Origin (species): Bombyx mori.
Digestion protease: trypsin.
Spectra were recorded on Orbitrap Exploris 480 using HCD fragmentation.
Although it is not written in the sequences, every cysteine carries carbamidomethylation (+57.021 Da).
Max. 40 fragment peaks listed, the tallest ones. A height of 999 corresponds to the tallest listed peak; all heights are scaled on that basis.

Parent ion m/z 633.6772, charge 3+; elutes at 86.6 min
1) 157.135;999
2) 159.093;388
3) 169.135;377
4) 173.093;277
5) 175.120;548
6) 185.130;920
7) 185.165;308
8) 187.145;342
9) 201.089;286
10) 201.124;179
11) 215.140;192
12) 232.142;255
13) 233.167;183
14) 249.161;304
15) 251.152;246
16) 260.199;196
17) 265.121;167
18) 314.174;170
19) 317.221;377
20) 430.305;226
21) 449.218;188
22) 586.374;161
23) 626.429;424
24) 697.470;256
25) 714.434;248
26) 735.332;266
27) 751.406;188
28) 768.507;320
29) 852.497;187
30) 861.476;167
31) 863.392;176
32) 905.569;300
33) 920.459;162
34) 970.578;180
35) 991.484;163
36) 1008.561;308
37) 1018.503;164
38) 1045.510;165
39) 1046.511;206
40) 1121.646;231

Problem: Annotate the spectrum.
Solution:
y2 260.20
y3 317.22
y4 430.31
y6 626.43
y7 697.47
y8 768.51
y9 905.57
b2 185.13
b3 314.17
a2 157.14

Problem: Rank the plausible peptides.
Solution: IAEYLEM(+15.99)QHAAPVLGLK (confidence 0.99)

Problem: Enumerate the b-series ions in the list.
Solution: b2 and b3.